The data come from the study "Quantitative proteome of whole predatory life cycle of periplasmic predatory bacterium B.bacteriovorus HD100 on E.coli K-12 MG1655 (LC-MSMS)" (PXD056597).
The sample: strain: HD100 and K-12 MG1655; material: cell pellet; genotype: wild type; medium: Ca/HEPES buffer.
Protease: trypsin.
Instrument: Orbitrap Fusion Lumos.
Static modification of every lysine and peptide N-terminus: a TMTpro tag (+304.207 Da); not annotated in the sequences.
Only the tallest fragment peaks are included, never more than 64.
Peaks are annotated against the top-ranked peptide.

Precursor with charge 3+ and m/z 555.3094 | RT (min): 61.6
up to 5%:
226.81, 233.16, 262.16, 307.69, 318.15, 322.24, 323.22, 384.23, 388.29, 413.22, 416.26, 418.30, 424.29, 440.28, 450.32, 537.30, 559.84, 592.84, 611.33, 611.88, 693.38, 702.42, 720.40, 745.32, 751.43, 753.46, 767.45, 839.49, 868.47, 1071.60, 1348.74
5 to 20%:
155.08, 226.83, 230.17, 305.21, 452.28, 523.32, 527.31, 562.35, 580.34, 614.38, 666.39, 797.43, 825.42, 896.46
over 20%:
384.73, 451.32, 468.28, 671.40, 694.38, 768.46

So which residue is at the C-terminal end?
K, that is, lysine.

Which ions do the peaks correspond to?
int. PG 155.08; cleaved tag 305.21; y2^2 307.69; int. PGY 318.15; y4^2 384.73; a1 424.29; y1 451.32; b1 452.28; b2 523.32; b3 580.34; y2 614.38; a4 666.39; y3 671.40; b4 694.38; y4-17 751.43; y4 768.46; a5 797.43; b5 825.42; y5 839.49; a6 868.47; b6 896.46

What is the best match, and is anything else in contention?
{"FAGNMAPGYK": "99%"}

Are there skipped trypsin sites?
None were missed.

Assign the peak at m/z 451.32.
m/z 451.32 corresponds to y1, i.e. the last residue (K), charge 1+.